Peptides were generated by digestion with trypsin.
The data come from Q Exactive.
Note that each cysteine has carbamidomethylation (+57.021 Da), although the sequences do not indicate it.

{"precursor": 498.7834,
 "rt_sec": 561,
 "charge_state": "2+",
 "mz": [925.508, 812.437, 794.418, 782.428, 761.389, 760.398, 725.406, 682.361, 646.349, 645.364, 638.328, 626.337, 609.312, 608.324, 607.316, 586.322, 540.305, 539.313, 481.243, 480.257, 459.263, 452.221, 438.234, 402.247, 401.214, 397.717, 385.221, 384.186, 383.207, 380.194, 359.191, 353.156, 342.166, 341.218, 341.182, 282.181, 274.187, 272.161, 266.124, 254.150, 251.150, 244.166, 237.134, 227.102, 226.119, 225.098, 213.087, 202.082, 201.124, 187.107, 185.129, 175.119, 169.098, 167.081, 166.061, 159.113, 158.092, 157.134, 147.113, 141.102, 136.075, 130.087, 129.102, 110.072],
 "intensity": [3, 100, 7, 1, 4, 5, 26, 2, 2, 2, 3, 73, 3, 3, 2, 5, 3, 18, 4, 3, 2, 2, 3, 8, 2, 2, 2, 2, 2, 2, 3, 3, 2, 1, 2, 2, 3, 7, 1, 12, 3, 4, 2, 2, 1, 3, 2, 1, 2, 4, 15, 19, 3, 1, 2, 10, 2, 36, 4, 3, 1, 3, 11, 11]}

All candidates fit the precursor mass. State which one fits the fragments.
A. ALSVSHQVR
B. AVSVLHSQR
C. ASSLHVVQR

It is A, ALSVSHQVR.

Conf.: 0.99
Assigned peaks: 110.072 -> immonium H; 157.134 -> a2; 158.092 -> y1-NH3; 159.113 -> internal SV-CO; 169.098 -> internal SV-H2O; 175.119 -> y1; 185.129 -> b2; 187.107 -> internal SV; 201.124 -> internal LS; 225.098 -> internal SH; 244.166 -> a3; 254.150 -> b3-H2O; 266.124 -> internal HQ; 272.161 -> b3; 274.187 -> y2; 353.156 -> internal SHQ; 385.221 -> y3-NH3; 397.717 -> y7-H2O++; 402.247 -> y3; 608.324 -> y5-H2O; 609.312 -> y5-NH3; 626.337 -> y5; 725.406 -> y6; 812.437 -> y7